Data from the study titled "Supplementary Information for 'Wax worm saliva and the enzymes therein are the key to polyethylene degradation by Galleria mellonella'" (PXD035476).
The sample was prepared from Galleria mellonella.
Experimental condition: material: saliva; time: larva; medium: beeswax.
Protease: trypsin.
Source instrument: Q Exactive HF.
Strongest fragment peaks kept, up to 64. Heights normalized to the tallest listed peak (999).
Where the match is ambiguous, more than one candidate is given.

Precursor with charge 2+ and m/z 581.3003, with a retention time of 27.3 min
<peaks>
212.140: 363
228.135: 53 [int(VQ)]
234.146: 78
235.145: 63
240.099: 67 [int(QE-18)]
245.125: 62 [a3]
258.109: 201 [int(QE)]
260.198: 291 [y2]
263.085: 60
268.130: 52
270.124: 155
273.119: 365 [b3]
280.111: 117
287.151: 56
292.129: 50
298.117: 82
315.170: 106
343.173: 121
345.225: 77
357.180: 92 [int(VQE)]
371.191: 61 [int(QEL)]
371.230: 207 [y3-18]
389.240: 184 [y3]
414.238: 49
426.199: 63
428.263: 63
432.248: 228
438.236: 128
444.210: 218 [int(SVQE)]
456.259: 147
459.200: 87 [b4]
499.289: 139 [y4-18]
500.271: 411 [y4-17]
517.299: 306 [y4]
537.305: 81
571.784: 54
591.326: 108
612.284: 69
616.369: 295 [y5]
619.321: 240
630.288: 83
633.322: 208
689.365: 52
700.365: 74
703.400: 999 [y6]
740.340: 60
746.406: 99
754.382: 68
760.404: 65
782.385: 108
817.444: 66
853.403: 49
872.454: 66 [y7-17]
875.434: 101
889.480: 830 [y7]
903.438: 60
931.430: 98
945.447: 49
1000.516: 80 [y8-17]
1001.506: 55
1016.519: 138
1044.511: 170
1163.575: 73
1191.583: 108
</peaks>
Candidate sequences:
1) SGQWSVQELK (prob. 99%)
Molecular formula: C51H80N14O17
Bonds covered: 6 of 9
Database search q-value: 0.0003
Protein match: Dipeptidase (LOC113517853, A0ABM3MJ15)
Observed mass: 1160.586 Da